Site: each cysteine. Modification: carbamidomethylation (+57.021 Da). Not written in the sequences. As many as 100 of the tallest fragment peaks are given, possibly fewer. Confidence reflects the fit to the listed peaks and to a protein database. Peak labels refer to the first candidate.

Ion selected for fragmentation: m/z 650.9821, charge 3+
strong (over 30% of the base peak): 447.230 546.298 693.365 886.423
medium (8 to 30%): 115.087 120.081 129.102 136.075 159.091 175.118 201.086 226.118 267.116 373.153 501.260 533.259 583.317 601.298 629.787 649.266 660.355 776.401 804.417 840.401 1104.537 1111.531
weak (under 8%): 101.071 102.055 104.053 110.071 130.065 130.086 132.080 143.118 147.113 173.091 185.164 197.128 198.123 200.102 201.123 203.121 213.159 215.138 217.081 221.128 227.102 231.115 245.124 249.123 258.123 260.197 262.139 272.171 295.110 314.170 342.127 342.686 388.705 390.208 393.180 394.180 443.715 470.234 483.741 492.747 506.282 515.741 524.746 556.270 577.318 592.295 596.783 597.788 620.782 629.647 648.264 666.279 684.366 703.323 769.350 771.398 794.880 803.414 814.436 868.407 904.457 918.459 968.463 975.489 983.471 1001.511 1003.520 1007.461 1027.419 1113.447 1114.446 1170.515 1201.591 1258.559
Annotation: none made
Putative peptide: unidentified
Measured neutral mass: 1949.924 Da

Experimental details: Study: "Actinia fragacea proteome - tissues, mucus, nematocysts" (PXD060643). Material from Actinia fragacea was analysed. The sample: material: nematocysts; extract: SDT buffer protein extract, trypsin digest. The proteins had been digested by trypsin. Spectrometer: Q Exactive HF.